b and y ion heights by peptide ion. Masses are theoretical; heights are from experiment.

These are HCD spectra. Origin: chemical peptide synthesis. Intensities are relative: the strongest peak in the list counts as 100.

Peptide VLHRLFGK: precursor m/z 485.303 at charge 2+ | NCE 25
147.113 7 y1
204.134 18 y2
213.160 15 b2
350.219 9 b3
351.203 9 y3
379.227 100 y6²⁺
383.740 3 b6²⁺
412.250 4 b7²⁺
435.769 45 y7²⁺
464.287 6 y4
506.320 5 b4
619.404 9 b5
620.388 19 y5
757.447 65 y6
766.472 22 b6
823.494 13 b7
870.531 4 y7

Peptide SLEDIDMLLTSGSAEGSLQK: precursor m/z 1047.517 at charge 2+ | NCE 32
147.113 7 y1
201.123 46 b2
275.171 11 y2
330.166 17 b3
388.255 13 y3
445.193 54 b4
475.287 11 y4
532.309 45 y5
558.277 15 b5
661.352 22 y6
673.304 21 b6
732.389 15 y7
804.344 25 b7
819.421 18 y8
876.442 57 y9
917.428 17 b8
963.474 68 y10
1030.513 7 b9
1064.522 100 y11
1177.606 80 y12
1290.690 31 y13
1421.730 11 y14
1536.757 16 y15

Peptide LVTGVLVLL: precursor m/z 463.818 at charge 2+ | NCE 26
132.102 36 y1
213.160 59 b2
245.186 9 y2
470.297 14 b5
583.381 35 b6
682.450 8 b7
714.476 100 y7
795.534 8 b8
813.544 11 y8

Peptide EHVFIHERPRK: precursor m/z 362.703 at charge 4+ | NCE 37
147.113 9 y1
200.637 2 y3²⁺
267.109 100 b2
274.828 14 y6³⁺
278.688 15 y4²⁺
303.214 2 y2
343.209 35 y5²⁺
366.177 68 b3
400.267 32 y3
411.738 88 y6²⁺
468.280 24 y7²⁺
513.246 2 b4
541.815 34 y8²⁺
556.368 5 y4
591.349 7 y9²⁺
685.410 4 y5

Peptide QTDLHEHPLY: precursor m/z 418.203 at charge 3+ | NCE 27
182.081 100 y1
230.114 2 b2
295.165 19 y2
345.140 3 b3
392.218 46 y3
398.193 10 y6²⁺
431.196 15 b7²⁺
454.735 14 y7²⁺
479.723 7 b8²⁺
512.248 22 y8²⁺
529.277 3 y4
536.265 2 b9²⁺
562.772 15 y9²⁺
595.283 2 b5
658.320 7 y5
724.326 5 b6
795.378 5 y6
861.385 10 b7

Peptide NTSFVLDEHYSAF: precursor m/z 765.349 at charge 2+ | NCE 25
166.086 24 y1
216.098 100 b2
237.123 17 y2
303.130 14 b3
324.155 2 y3
450.198 16 b4
487.219 5 y4
549.267 17 b5
624.278 12 y5
647.291 5 b11²⁺
662.351 4 b6
753.320 13 y6
868.347 36 y7
981.431 75 y8
1043.479 3 b9
1080.500 54 y9
1206.543 3 b10
1227.568 36 y10
1293.575 9 b11
1314.600 47 y11
1364.612 3 b12

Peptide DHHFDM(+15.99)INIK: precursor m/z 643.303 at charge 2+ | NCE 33
147.113 25 y1
253.093 100 b2
260.197 16 y2
326.627 3 b5²⁺
374.240 16 y3
390.152 28 b3
400.145 17 b6²⁺
456.687 5 b7²⁺
487.324 4 y4
513.709 13 b8²⁺
517.260 36 y8²⁺
537.220 8 b4
570.251 1 b9²⁺
585.790 20 y9²⁺
652.247 9 b5
749.386 11 y6
799.283 13 b6
896.455 26 y7
912.367 8 b7
1026.410 13 b8
1033.514 24 y8
1139.494 2 b9